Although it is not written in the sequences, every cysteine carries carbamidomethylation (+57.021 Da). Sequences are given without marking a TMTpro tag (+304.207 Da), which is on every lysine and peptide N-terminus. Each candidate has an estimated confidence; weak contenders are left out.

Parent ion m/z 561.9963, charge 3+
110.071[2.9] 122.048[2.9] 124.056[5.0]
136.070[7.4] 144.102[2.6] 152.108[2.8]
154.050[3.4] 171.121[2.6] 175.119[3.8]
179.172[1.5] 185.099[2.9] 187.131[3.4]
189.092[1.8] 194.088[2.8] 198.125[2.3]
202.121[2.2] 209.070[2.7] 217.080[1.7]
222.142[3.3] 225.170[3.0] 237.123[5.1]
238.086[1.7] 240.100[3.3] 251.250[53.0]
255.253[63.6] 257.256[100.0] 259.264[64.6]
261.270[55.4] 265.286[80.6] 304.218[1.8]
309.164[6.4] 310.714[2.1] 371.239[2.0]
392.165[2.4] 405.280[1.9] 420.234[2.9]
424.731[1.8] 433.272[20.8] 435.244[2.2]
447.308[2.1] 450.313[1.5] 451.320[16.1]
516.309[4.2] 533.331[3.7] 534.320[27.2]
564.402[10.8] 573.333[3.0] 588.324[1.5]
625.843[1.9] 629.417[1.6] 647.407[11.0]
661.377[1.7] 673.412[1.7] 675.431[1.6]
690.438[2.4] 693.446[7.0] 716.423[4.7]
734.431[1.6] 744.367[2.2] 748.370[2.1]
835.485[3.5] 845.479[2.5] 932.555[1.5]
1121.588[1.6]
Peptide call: QTISEQEIK (confidence 0.99)
Modifications: only the fixed ones | Chemical formula: C61[13C]14H128N14[15N]4O24 | Cleavages seen: 7 of 8 | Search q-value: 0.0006 | Neutral mass: 1682.967 Da
Fragment annotation: 534.320 is b2, 433.272 is b1, 451.320 is y1, 647.407 is b3, 564.402 is y2, 693.446 is y3, 716.423 is b4-18, 516.309 is b2-18, 405.280 is a1, 734.431 is b4, 675.431 is y3-18

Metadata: The biological material was derived from Cricetulus griseus. Conditions of this sample: run type: fraction series; strain: CHO-K1 GS; material: cells; extract: tryptic peptides, high pH reversed-phase fraction; fraction: fraction 2. The enzyme used for digestion was trypsin. Instrument = timsTOF Pro.